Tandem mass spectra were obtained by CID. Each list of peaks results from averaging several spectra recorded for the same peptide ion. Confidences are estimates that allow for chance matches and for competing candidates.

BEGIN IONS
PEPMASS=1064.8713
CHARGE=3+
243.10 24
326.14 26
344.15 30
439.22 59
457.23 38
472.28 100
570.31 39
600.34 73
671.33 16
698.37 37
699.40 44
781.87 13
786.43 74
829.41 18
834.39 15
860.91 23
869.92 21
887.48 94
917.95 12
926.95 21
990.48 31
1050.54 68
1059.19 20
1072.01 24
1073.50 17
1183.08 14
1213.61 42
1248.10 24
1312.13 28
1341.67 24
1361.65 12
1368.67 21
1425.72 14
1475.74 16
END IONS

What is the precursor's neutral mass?
Using (m/z − 1.00728) × 3, the mass is 3191.592 Da.

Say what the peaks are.
y_4 472.28; y_5 600.34; y_6 699.40; y_7 786.43; y_8 887.48; y_9 1050.54; y_10 1213.61; y_11 1341.67; y_11++ 671.33; y_22++ 1248.10; y_23++ 1312.13; y_24++ 1368.67; y_26++ 1475.74; b_2 243.10; b_3 344.15; b_4 457.23; b_5 570.31; b_6 698.37; b_7 829.41; b_15++ 834.39; b_16++ 869.92; b_18++ 990.48; b_19++ 1072.01; y_17-NH3++ 926.95; b_3-H2O 326.14; b_4-H2O 439.22; b_14-H2O++ 781.87; b_16-H2O++ 860.91; b_17-NH3++ 917.95; prec-NH3+++ 1059.19

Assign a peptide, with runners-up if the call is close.
NQTLLQMEDIHASVSALQYYTSVQPSIR
Estimated confidence: firm